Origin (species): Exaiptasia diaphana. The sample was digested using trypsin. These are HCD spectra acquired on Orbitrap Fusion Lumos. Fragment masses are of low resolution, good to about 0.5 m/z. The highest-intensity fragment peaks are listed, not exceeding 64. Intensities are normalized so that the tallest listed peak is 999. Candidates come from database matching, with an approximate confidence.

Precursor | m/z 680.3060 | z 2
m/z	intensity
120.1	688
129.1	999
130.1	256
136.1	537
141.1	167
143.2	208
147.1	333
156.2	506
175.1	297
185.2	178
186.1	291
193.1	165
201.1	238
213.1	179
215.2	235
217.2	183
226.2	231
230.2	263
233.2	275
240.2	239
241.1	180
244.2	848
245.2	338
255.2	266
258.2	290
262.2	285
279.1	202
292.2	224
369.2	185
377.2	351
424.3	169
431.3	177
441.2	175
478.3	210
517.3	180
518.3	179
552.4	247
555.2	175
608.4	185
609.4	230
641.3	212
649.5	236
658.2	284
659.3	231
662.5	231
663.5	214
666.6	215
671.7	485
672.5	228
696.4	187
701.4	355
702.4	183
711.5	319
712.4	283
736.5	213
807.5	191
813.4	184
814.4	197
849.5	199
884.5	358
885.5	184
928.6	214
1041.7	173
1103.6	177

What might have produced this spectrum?
- FNDVATAYSEDK (secure)

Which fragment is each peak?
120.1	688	unassigned
129.1	999	y1-H2O
130.1	256	unassigned
136.1	537	Y immonium
141.1	167	unassigned
143.2	208	unassigned
147.1	333	y1
156.2	506	unassigned
175.1	297	unassigned
185.2	178	unassigned
186.1	291	unassigned
193.1	165	unassigned
201.1	238	unassigned
213.1	179	unassigned
215.2	235	unassigned
217.2	183	unassigned
226.2	231	unassigned
230.2	263	unassigned
233.2	275	unassigned
240.2	239	unassigned
241.1	180	unassigned
244.2	848	b2-H2O
245.2	338	unassigned
255.2	266	unassigned
258.2	290	unassigned
262.2	285	b2 or y2
279.1	202	unassigned
292.2	224	unassigned
369.2	185	unassigned
377.2	351	b3
424.3	169	unassigned
431.3	177	unassigned
441.2	175	unassigned
478.3	210	y4
517.3	180	unassigned
518.3	179	unassigned
552.4	247	unassigned
555.2	175	unassigned
608.4	185	unassigned
609.4	230	unassigned
641.3	212	y5
649.5	236	unassigned
658.2	284	unassigned
659.3	231	unassigned
662.5	231	unassigned
663.5	214	unassigned
666.6	215	unassigned
671.7	485	prec-H2O++
672.5	228	unassigned
696.4	187	unassigned
701.4	355	b7-H2O
702.4	183	b7-H2O M+1
711.5	319	unassigned
712.4	283	y6
736.5	213	unassigned
807.5	191	unassigned
813.4	184	y7
814.4	197	unassigned
849.5	199	unassigned
884.5	358	y8
885.5	184	y8 M+1
928.6	214	unassigned
1041.7	173	unassigned
1103.6	177	unassigned

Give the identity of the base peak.
The peak at m/z 129.1 comes from y1-H2O, that is, the last residue (K), charge 1+ after loss of water.